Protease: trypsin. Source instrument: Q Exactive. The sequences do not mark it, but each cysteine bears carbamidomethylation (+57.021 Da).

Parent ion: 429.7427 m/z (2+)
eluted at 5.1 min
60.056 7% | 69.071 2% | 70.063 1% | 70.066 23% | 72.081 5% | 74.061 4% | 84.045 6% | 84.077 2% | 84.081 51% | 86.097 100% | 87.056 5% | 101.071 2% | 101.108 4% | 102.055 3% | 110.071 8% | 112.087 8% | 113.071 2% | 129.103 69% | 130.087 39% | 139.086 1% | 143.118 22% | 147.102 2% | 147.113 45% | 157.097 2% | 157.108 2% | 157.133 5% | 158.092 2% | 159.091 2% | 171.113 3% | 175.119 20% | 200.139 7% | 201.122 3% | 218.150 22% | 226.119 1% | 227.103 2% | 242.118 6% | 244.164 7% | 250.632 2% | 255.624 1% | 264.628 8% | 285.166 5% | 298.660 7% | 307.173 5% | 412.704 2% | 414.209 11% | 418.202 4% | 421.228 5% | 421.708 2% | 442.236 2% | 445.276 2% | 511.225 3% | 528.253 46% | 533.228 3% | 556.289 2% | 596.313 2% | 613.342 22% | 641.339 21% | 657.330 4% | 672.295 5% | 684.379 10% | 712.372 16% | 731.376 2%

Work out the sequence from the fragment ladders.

Given a precursor m/z of 429.7427 and a charge of 2+, the neutral mass equals 857.471 Da.

y-ion ladder, read starting at the C-terminus, from H2O plus a proton (19.018):
y1 147.113: +128.095 = K
y2 218.150: +71.037 = A
y4 445.276: +227.126 = possibly A + R, or L/I + N, or Q + V
Spacing between the final y ion and MH+: 413.20 = a gap (residues unknown)

The b series is read from the N-terminus and starts from a proton (1.007):
b2 285.166: +284.159 = possibly Q + R
b3 414.209: +129.043 = E
b4 528.253: +114.044 = N
b5 641.339: +113.086 = L/I
b6 712.372: +71.033 = A
Difference between MH+ less water and the last b ion: 128.10 = K

These singly charged ions give only part of the sequence: <gap 284.159>ENLAK. L stands for leucine or isoleucine, which have the same mass.

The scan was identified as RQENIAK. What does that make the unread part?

RQ weighs 284.160, for the gap of 284.159.
Total: 857.472 Da calculated, 857.471 Da from the precursor.

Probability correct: 85%
Other contenders: RQNEIAK 10%
Ion assignments (best match): 84.045 imm(E-H2O); 84.081 imm(K-NH3); 86.097 imm(L/I); 87.056 imm(N); 101.071 imm(Q); 101.108 imm(K); 102.055 imm(E); 112.087 imm(R-NH3); 129.103 y1-H2O; 130.087 y1-NH3; 147.113 y1; 200.139 y2-H2O; 201.122 y2-NH3; 218.150 y2; 255.624 b4-H2O^2; 264.628 b4^2; 285.166 b2; 414.209 b3; 421.228 precursor-NH3^2; 445.276 y4; 511.225 b4-NH3; 528.253 b4; 613.342 a5; 641.339 b5; 684.379 y6-H2O; 712.372 b6